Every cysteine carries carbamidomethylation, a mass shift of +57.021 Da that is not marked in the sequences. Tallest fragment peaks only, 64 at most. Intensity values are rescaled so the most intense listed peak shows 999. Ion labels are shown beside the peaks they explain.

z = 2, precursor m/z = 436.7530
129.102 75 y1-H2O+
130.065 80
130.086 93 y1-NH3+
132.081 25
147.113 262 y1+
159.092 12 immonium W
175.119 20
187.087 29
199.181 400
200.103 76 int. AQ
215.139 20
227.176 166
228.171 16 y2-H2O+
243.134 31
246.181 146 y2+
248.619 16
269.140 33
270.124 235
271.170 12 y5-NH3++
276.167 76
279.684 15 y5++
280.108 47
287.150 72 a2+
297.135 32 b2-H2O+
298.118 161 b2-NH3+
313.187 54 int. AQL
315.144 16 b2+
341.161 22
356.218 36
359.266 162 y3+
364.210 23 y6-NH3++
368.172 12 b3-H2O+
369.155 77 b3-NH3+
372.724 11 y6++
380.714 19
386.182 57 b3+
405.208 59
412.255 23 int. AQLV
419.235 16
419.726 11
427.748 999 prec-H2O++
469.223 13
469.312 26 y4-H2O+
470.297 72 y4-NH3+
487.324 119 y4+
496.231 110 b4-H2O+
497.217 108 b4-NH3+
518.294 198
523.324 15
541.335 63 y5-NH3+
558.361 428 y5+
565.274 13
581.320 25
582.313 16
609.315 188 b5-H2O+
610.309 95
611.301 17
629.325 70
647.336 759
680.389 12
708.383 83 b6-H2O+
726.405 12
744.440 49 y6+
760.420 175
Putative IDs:
1. QWAQLVK | 99%
Molecular formula: C41H65N11O10 | Calculated monoisotopic mass: 871.4916 Da | Backbone bonds with an ion: 6 of 6 | Observed mass: 871.491 Da

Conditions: The sample: run type: standard. Ions fragmented via HCD. The sample consists of synthetic peptides.